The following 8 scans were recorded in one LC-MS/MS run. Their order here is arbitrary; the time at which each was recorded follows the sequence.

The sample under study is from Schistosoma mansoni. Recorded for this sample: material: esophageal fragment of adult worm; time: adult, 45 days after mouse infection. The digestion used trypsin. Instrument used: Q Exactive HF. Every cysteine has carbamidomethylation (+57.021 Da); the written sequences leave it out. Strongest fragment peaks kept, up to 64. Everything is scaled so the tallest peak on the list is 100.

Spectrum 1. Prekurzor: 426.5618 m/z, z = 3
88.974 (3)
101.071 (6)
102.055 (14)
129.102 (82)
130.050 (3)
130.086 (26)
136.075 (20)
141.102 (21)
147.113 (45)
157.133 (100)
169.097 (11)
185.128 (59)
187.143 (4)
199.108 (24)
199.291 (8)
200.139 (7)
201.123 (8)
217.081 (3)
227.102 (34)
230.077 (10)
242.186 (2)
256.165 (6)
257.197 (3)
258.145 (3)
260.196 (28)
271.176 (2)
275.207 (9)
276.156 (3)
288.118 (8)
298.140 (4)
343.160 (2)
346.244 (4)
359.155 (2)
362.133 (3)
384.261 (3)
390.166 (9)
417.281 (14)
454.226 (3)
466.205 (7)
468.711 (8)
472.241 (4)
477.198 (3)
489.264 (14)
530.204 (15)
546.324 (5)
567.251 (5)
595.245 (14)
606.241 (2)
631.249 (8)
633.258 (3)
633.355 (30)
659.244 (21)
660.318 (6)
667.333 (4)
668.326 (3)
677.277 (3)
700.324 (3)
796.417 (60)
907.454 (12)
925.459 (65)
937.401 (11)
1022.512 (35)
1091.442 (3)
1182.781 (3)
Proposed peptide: ALAPEYSEAAKK (99%)
Annotation:
88.974 (3) unassigned
101.071 (6) unassigned
102.055 (14) imm(E)
129.102 (82) y1-H2O
130.050 (3) unassigned
130.086 (26) y1-NH3
136.075 (20) imm(Y)
141.102 (21) int AP-CO
147.113 (45) y1
157.133 (100) a2
169.097 (11) int AP
185.128 (59) b2
187.143 (4) unassigned
199.108 (24) int PE-CO
199.291 (8) unassigned
200.139 (7) int AK
201.123 (8) unassigned
217.081 (3) int SE
227.102 (34) int PE
230.077 (10) unassigned
242.186 (2) unassigned
256.165 (6) b3
257.197 (3) y2-H2O
258.145 (3) unassigned
260.196 (28) unassigned
271.176 (2) int AAK
275.207 (9) y2
276.156 (3) unassigned
288.118 (8) int SEA
298.140 (4) int APE
343.160 (2) unassigned
346.244 (4) y3
359.155 (2) int SEAA
362.133 (3) unassigned
384.261 (3) unassigned
390.166 (9) int PEY
417.281 (14) y4
454.226 (3) y8-H2O^2+
466.205 (7) unassigned
468.711 (8) unassigned
472.241 (4) unassigned
477.198 (3) int PEYS
489.264 (14) unassigned
530.204 (15) unassigned
546.324 (5) y5
567.251 (5) unassigned
595.245 (14) unassigned
606.241 (2) int PEYSE
631.249 (8) unassigned
633.258 (3) unassigned
633.355 (30) y6
659.244 (21) unassigned
660.318 (6) unassigned
667.333 (4) unassigned
668.326 (3) unassigned
677.277 (3) int PEYSEA
700.324 (3) unassigned
796.417 (60) y7
907.454 (12) y8-H2O
925.459 (65) y8
937.401 (11) unassigned
1022.512 (35) y9
1091.442 (3) unassigned
1182.781 (3) unassigned
Retention time: 25.7 min

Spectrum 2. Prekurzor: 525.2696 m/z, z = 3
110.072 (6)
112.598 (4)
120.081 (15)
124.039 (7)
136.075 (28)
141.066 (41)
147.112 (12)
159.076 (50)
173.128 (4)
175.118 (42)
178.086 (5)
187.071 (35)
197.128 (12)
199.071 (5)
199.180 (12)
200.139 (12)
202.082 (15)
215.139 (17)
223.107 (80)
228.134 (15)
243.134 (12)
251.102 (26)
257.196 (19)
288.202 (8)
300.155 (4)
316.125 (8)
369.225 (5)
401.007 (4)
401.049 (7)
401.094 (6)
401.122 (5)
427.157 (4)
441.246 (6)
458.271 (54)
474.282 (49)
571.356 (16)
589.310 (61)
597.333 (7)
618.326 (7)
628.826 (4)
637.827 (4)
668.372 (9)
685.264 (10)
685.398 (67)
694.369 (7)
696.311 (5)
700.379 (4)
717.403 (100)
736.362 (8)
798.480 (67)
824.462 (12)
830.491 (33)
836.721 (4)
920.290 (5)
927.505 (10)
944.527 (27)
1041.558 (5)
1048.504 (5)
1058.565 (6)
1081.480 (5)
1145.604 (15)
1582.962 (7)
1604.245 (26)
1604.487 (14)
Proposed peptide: GELESNNIKDWIR (99%)
Annotation:
110.072 (6) unassigned
112.598 (4) unassigned
120.081 (15) unassigned
124.039 (7) unassigned
136.075 (28) unassigned
141.066 (41) unassigned
147.112 (12) unassigned
159.076 (50) a2
173.128 (4) unassigned
175.118 (42) y1
178.086 (5) unassigned
187.071 (35) b2
197.128 (12) unassigned
199.071 (5) unassigned
199.180 (12) unassigned
200.139 (12) unassigned
202.082 (15) unassigned
215.139 (17) unassigned
223.107 (80) unassigned
228.134 (15) unassigned
243.134 (12) unassigned
251.102 (26) unassigned
257.196 (19) unassigned
288.202 (8) y2
300.155 (4) b3
316.125 (8) int SNN
369.225 (5) unassigned
401.007 (4) unassigned
401.049 (7) unassigned
401.094 (6) unassigned
401.122 (5) unassigned
427.157 (4) unassigned
441.246 (6) unassigned
458.271 (54) unassigned
474.282 (49) y3
571.356 (16) unassigned
589.310 (61) y4
597.333 (7) unassigned
618.326 (7) unassigned
628.826 (4) y10-H2O^2+
637.827 (4) y10^2+
668.372 (9) unassigned
685.264 (10) unassigned
685.398 (67) unassigned
694.369 (7) y11^2+
696.311 (5) unassigned
700.379 (4) y5-NH3
717.403 (100) y5
736.362 (8) unassigned
798.480 (67) unassigned
824.462 (12) unassigned
830.491 (33) y6
836.721 (4) unassigned
920.290 (5) unassigned
927.505 (10) y7-NH3
944.527 (27) y7
1041.558 (5) unassigned
1048.504 (5) unassigned
1058.565 (6) y8
1081.480 (5) unassigned
1145.604 (15) y9
1582.962 (7) unassigned
1604.245 (26) unassigned
1604.487 (14) unassigned
Retention time: 51.0 min

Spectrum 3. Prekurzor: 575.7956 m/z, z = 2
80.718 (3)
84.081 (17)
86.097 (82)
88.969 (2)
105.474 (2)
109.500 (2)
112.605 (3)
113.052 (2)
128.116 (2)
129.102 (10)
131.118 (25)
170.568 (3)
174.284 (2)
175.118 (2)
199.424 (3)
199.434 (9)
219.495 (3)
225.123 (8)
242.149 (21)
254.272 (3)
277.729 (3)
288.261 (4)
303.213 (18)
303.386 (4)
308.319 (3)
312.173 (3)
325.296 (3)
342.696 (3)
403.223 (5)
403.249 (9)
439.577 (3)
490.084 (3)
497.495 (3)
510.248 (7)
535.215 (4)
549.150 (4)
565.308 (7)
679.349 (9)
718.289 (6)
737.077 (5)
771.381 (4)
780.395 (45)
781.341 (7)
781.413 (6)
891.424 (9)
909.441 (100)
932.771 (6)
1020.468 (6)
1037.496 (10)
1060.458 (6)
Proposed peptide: IQETNFDRK (99%)
Annotation:
80.718 (3) unassigned
84.081 (17) imm(K-NH3)
86.097 (82) imm(L/I)
88.969 (2) unassigned
105.474 (2) unassigned
109.500 (2) unassigned
112.605 (3) unassigned
113.052 (2) unassigned
128.116 (2) unassigned
129.102 (10) y1-H2O
131.118 (25) unassigned
170.568 (3) unassigned
174.284 (2) unassigned
175.118 (2) unassigned
199.424 (3) unassigned
199.434 (9) unassigned
219.495 (3) unassigned
225.123 (8) b2-NH3
242.149 (21) b2
254.272 (3) unassigned
277.729 (3) unassigned
288.261 (4) unassigned
303.213 (18) y2
303.386 (4) unassigned
308.319 (3) unassigned
312.173 (3) unassigned
325.296 (3) unassigned
342.696 (3) unassigned
403.223 (5) unassigned
403.249 (9) unassigned
439.577 (3) unassigned
490.084 (3) unassigned
497.495 (3) unassigned
510.248 (7) y8-H2O^2+
535.215 (4) unassigned
549.150 (4) unassigned
565.308 (7) y4
679.349 (9) y5
718.289 (6) unassigned
737.077 (5) unassigned
771.381 (4) unassigned
780.395 (45) y6
781.341 (7) unassigned
781.413 (6) unassigned
891.424 (9) y7-H2O
909.441 (100) y7
932.771 (6) unassigned
1020.468 (6) y8-NH3
1037.496 (10) y8
1060.458 (6) unassigned
Retention time: 22.2 min

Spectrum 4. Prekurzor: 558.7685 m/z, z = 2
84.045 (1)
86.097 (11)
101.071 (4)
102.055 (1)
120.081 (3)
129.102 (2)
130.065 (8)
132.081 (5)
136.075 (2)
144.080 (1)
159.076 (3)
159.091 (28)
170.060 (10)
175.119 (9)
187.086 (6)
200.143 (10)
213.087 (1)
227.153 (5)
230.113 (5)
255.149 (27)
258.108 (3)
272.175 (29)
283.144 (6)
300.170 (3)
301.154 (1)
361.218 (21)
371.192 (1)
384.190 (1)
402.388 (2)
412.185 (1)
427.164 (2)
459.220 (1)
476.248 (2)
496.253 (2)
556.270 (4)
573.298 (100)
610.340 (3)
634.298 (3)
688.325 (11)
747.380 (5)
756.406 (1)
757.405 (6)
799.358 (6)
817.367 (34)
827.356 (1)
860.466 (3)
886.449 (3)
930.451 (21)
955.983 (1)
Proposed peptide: WLEDPDSVR (99%)
Annotation:
84.045 (1) imm(E-H2O)
86.097 (11) imm(L/I)
101.071 (4) unassigned
102.055 (1) imm(E)
120.081 (3) unassigned
129.102 (2) unassigned
130.065 (8) unassigned
132.081 (5) unassigned
136.075 (2) unassigned
144.080 (1) unassigned
159.076 (3) unassigned
159.091 (28) imm(W)
170.060 (10) unassigned
175.119 (9) y1
187.086 (6) unassigned
200.143 (10) unassigned
213.087 (1) int DP
227.153 (5) unassigned
230.113 (5) y4-NH3^2+
255.149 (27) unassigned
258.108 (3) unassigned
272.175 (29) a2
283.144 (6) unassigned
300.170 (3) b2
301.154 (1) unassigned
361.218 (21) y3
371.192 (1) unassigned
384.190 (1) unassigned
402.388 (2) unassigned
412.185 (1) unassigned
427.164 (2) unassigned
459.220 (1) y4-NH3
476.248 (2) y4
496.253 (2) unassigned
556.270 (4) y5-NH3
573.298 (100) y5
610.340 (3) unassigned
634.298 (3) unassigned
688.325 (11) y6
747.380 (5) unassigned
756.406 (1) unassigned
757.405 (6) unassigned
799.358 (6) y7-H2O
817.367 (34) y7
827.356 (1) unassigned
860.466 (3) unassigned
886.449 (3) unassigned
930.451 (21) y8
955.983 (1) unassigned
Retention time: 44.0 min

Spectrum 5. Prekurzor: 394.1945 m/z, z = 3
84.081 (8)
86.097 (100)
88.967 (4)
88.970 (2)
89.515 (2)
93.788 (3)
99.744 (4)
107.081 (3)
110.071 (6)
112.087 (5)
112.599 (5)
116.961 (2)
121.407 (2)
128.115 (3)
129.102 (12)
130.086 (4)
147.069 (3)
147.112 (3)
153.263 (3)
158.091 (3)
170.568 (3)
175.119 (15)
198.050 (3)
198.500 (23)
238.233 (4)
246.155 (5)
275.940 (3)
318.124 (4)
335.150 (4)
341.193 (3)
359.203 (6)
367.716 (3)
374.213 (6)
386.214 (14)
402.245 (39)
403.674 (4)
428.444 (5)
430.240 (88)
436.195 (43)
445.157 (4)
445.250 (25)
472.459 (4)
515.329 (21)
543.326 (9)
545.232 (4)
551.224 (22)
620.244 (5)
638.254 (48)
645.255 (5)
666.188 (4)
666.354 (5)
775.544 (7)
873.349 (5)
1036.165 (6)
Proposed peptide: RTTAISDTCR (99%)
Annotation:
84.081 (8) unassigned
86.097 (100) imm(L/I)
88.967 (4) unassigned
88.970 (2) unassigned
89.515 (2) unassigned
93.788 (3) unassigned
99.744 (4) unassigned
107.081 (3) unassigned
110.071 (6) unassigned
112.087 (5) imm(R-NH3)
112.599 (5) unassigned
116.961 (2) unassigned
121.407 (2) unassigned
128.115 (3) unassigned
129.102 (12) unassigned
130.086 (4) unassigned
147.069 (3) unassigned
147.112 (3) unassigned
153.263 (3) unassigned
158.091 (3) y1-NH3
170.568 (3) unassigned
175.119 (15) y1
198.050 (3) unassigned
198.500 (23) unassigned
238.233 (4) unassigned
246.155 (5) unassigned
275.940 (3) unassigned
318.124 (4) y2-NH3
335.150 (4) y2
341.193 (3) b3-H2O
359.203 (6) b3
367.716 (3) unassigned
374.213 (6) unassigned
386.214 (14) unassigned
402.245 (39) a4
403.674 (4) unassigned
428.444 (5) unassigned
430.240 (88) b4
436.195 (43) y3
445.157 (4) unassigned
445.250 (25) unassigned
472.459 (4) unassigned
515.329 (21) a5
543.326 (9) b5
545.232 (4) unassigned
551.224 (22) y4
620.244 (5) y5-H2O
638.254 (48) y5
645.255 (5) unassigned
666.188 (4) unassigned
666.354 (5) unassigned
775.544 (7) unassigned
873.349 (5) unassigned
1036.165 (6) unassigned
Retention time: 18.4 min

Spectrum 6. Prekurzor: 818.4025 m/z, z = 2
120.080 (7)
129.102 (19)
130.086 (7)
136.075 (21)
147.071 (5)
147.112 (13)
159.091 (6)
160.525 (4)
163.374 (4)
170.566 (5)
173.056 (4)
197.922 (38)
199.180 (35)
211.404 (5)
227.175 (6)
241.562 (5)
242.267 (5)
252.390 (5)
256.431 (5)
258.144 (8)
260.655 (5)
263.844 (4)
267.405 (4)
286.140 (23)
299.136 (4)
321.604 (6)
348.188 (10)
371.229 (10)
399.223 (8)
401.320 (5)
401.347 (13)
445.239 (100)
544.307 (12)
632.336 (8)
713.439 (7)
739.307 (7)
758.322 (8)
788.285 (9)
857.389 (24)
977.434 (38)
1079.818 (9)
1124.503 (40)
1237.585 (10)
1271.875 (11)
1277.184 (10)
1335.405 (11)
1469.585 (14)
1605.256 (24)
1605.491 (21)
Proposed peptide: LLDGLFSACDVPSNK (99%)
Annotation:
120.080 (7) imm(F)
129.102 (19) y1-H2O
130.086 (7) y1-NH3
136.075 (21) unassigned
147.071 (5) unassigned
147.112 (13) y1
159.091 (6) unassigned
160.525 (4) unassigned
163.374 (4) unassigned
170.566 (5) unassigned
173.056 (4) int DG
197.922 (38) unassigned
199.180 (35) a2
211.404 (5) unassigned
227.175 (6) b2
241.562 (5) unassigned
242.267 (5) unassigned
252.390 (5) unassigned
256.431 (5) unassigned
258.144 (8) unassigned
260.655 (5) unassigned
263.844 (4) unassigned
267.405 (4) unassigned
286.140 (23) int LDG
299.136 (4) int PSN
321.604 (6) unassigned
348.188 (10) y3
371.229 (10) a4
399.223 (8) b4
401.320 (5) unassigned
401.347 (13) unassigned
445.239 (100) y4
544.307 (12) y5
632.336 (8) unassigned
713.439 (7) unassigned
739.307 (7) unassigned
758.322 (8) unassigned
788.285 (9) unassigned
857.389 (24) unassigned
977.434 (38) y9
1079.818 (9) unassigned
1124.503 (40) y10
1237.585 (10) y11
1271.875 (11) unassigned
1277.184 (10) unassigned
1335.405 (11) unassigned
1469.585 (14) unassigned
1605.256 (24) unassigned
1605.491 (21) unassigned
Retention time: 65.1 min

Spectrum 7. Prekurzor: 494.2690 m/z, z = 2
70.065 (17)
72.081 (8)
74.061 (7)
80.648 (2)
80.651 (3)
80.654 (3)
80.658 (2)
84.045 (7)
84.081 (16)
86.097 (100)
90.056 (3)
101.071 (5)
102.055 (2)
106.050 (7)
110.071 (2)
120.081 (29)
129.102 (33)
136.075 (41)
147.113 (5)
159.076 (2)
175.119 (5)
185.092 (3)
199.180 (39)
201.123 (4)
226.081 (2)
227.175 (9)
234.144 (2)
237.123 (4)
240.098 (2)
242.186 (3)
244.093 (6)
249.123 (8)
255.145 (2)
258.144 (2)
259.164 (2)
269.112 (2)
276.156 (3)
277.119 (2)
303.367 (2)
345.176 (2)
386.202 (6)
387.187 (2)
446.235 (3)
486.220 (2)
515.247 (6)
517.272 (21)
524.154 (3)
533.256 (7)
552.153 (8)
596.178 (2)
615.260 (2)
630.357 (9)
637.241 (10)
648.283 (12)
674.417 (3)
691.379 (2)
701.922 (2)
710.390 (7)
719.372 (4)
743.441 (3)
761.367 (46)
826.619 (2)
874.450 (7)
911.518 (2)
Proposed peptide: LLLDEQEK (99%)
Annotation:
70.065 (17) unassigned
72.081 (8) unassigned
74.061 (7) unassigned
80.648 (2) unassigned
80.651 (3) unassigned
80.654 (3) unassigned
80.658 (2) unassigned
84.045 (7) imm(E-H2O)
84.081 (16) imm(K-NH3)
86.097 (100) imm(L/I)
90.056 (3) unassigned
101.071 (5) imm(Q)
102.055 (2) imm(E)
106.050 (7) unassigned
110.071 (2) unassigned
120.081 (29) unassigned
129.102 (33) y1-H2O
136.075 (41) unassigned
147.113 (5) y1
159.076 (2) unassigned
175.119 (5) unassigned
185.092 (3) unassigned
199.180 (39) a2
201.123 (4) unassigned
226.081 (2) unassigned
227.175 (9) b2
234.144 (2) unassigned
237.123 (4) unassigned
240.098 (2) unassigned
242.186 (3) unassigned
244.093 (6) unassigned
249.123 (8) unassigned
255.145 (2) unassigned
258.144 (2) y2-H2O
259.164 (2) unassigned
269.112 (2) unassigned
276.156 (3) y2
277.119 (2) unassigned
303.367 (2) unassigned
345.176 (2) unassigned
386.202 (6) y3-H2O
387.187 (2) y3-NH3
446.235 (3) unassigned
486.220 (2) int LDEQ
515.247 (6) y4-H2O
517.272 (21) unassigned
524.154 (3) unassigned
533.256 (7) y4
552.153 (8) unassigned
596.178 (2) unassigned
615.260 (2) unassigned
630.357 (9) unassigned
637.241 (10) unassigned
648.283 (12) y5
674.417 (3) unassigned
691.379 (2) unassigned
701.922 (2) unassigned
710.390 (7) unassigned
719.372 (4) unassigned
743.441 (3) unassigned
761.367 (46) y6
826.619 (2) unassigned
874.450 (7) y7
911.518 (2) unassigned
Another precursor seems to contribute: ENLLASSPR (2+), giving y1 at 175.12; b2 at 244.09; y4 at 446.24; y5 at 517.27; y6 at 630.36; y7 at 743.44
Retention time: 36.8 min

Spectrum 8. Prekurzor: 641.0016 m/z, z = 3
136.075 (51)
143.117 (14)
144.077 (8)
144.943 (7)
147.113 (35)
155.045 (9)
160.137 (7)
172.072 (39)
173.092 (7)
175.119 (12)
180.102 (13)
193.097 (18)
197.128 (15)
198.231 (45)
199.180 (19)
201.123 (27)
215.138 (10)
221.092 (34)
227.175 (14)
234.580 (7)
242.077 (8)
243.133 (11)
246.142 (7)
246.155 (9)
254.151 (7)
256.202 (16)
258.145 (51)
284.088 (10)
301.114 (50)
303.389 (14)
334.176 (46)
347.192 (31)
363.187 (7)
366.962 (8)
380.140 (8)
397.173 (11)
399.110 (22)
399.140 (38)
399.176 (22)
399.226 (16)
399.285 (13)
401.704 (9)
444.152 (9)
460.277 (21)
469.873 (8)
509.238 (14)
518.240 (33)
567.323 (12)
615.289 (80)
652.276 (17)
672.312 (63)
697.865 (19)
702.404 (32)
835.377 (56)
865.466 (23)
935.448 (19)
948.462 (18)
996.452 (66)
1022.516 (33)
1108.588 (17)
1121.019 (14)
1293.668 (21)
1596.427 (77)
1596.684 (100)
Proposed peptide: NGELITANDKYEILAEK (99%)
Annotation:
136.075 (51) imm(Y)
143.117 (14) unassigned
144.077 (8) a2
144.943 (7) unassigned
147.113 (35) y1
155.045 (9) b2-NH3
160.137 (7) unassigned
172.072 (39) b2
173.092 (7) unassigned
175.119 (12) unassigned
180.102 (13) unassigned
193.097 (18) unassigned
197.128 (15) unassigned
198.231 (45) unassigned
199.180 (19) unassigned
201.123 (27) unassigned
215.138 (10) unassigned
221.092 (34) unassigned
227.175 (14) unassigned
234.580 (7) unassigned
242.077 (8) unassigned
243.133 (11) unassigned
246.142 (7) unassigned
246.155 (9) unassigned
254.151 (7) unassigned
256.202 (16) unassigned
258.145 (51) y2-H2O
284.088 (10) b3-NH3
301.114 (50) b3
303.389 (14) unassigned
334.176 (46) unassigned
347.192 (31) y3
363.187 (7) unassigned
366.962 (8) unassigned
380.140 (8) unassigned
397.173 (11) b4-NH3
399.110 (22) unassigned
399.140 (38) unassigned
399.176 (22) unassigned
399.226 (16) unassigned
399.285 (13) unassigned
401.704 (9) unassigned
444.152 (9) unassigned
460.277 (21) y4
469.873 (8) unassigned
509.238 (14) unassigned
518.240 (33) unassigned
567.323 (12) unassigned
615.289 (80) unassigned
652.276 (17) unassigned
672.312 (63) unassigned
697.865 (19) y12^2+
702.404 (32) y6
835.377 (56) unassigned
865.466 (23) y7
935.448 (19) unassigned
948.462 (18) unassigned
996.452 (66) unassigned
1022.516 (33) unassigned
1108.588 (17) y9
1121.019 (14) unassigned
1293.668 (21) y11
1596.427 (77) unassigned
1596.684 (100) unassigned
Retention time: 49.2 min